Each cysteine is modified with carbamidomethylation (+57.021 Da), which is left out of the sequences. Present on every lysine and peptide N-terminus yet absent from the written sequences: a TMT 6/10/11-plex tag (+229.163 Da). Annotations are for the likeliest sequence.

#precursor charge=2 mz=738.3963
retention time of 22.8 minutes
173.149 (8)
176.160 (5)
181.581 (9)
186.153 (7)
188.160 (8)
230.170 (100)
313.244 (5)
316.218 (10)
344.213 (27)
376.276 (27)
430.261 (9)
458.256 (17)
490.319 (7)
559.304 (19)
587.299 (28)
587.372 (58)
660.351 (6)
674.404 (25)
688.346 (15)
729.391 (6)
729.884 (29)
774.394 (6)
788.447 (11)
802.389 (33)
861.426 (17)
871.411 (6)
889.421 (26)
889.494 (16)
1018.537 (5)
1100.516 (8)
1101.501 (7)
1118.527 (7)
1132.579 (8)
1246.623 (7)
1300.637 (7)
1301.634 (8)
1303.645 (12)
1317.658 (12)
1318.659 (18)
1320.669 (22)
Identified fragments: {"tag ion": 230.170, "a1": 316.218, "b1": 344.213, "y1": 376.276, "a2": 430.261, "b2": 458.256, "y2": 490.319, "a3": 559.304, "b3": 587.299, "y3": 587.372, "a4": 660.351, "y4": 674.404, "b4": 688.346, "precursor-H2O++": 729.391, "precursor-NH3++": 729.884, "a5": 774.394, "y5": 788.447, "b5": 802.389, "a6": 861.426, "b6-H2O": 871.411, "b6": 889.421, "y6": 889.494, "y7": 1018.537, "b8": 1100.516, "y8": 1132.579}
Putative peptide: NNETNSPNK (confident, 99%)
Elemental formula: C55[13C]8H104N16[15N]2O22; Monoisotopic mass: 1474.7782 Da; Precursor mass error: -0.1 ppm; Backbone bonds with an ion: 8 of 8; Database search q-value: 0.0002; Neutral mass: 1474.778 Da; Stretches of unproven order: none

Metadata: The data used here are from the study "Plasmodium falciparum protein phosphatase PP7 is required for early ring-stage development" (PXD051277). Origin (species): Plasmodium falciparum 3D7. Sample conditions: strain: 3D7 DiCre PP7-HA:loxP; material: schizonts (saponin-lysed parasite pellet); medium: RPMI 1640 with Albumax II in human erythrocytes; extract: SMOAC phosphopeptide enrichment, basic reversed-phase fractionation; tmt channels: vehicle (DMSO) vs rapamycin-induced PP7 disruption, 5 each; fraction: fraction 4. Enzyme used for proteolysis: trypsin. These are HCD spectra acquired on Orbitrap Eclipse.